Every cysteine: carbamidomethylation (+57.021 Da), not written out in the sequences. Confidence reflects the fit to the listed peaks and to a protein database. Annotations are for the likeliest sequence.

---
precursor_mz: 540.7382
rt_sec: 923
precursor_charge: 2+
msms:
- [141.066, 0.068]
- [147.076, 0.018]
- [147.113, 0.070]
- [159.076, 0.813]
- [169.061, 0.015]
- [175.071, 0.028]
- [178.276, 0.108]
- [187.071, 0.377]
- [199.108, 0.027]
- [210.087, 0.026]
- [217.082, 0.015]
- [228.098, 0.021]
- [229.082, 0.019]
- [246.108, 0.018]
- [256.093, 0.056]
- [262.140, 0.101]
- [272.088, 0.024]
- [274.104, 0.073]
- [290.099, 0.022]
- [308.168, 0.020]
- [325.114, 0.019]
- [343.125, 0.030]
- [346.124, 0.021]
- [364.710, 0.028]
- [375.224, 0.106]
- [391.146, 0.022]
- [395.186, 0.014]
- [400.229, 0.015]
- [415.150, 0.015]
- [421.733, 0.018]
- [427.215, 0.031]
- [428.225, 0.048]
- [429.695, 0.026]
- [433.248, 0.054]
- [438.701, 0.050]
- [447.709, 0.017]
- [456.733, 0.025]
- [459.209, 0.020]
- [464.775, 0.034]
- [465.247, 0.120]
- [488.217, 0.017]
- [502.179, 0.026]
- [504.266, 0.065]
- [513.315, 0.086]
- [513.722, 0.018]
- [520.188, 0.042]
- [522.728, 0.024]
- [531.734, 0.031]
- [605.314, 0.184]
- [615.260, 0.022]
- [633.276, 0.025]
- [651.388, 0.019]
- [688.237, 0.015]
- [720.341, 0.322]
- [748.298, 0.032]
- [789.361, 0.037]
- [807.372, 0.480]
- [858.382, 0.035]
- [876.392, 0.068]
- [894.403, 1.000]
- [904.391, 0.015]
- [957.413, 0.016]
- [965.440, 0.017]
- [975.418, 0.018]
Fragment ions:
147.076 internal-SS-CO
147.113 y1
159.076 a2
169.061 b2-H2O
175.071 internal-SS
187.071 b2
217.082 internal-DT
246.108 a3
256.093 b3-H2O
262.140 y2
272.088 internal-SSD-H2O
274.104 b3
290.099 internal-SSD
343.125 b4-H2O
346.124 internal-DTE
375.224 y3
391.146 internal-SSDT
395.186 y7-H2O++
438.701 y8-H2O++
447.709 y8++
459.209 internal-DTEL
504.266 y4
531.734 prec-H2O++
605.314 y5
688.237 b7-H2O
720.341 y6
789.361 y7-H2O
807.372 y7
876.392 y8-H2O
894.403 y8
965.440 y9
Leading candidate: DASSDTELDK
Match confidence: near certain
Lower-ranked matches: none close
Mods: none; Elemental formula: C42H69N11O22; Monoisotopic mass: 1079.4619 Da; Bonds covered: 9 of 9; Neutral mass: 1079.462 Da

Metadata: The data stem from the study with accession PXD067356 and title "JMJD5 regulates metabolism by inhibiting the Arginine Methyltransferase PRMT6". Organisms in this study: Homo sapiens and Mus musculus. The sample: genotype: JMJD5 catalytically dead mutant. The sample was digested using trypsin. The fragmentation method was HCD, and the measurements were made on Orbitrap Fusion Lumos.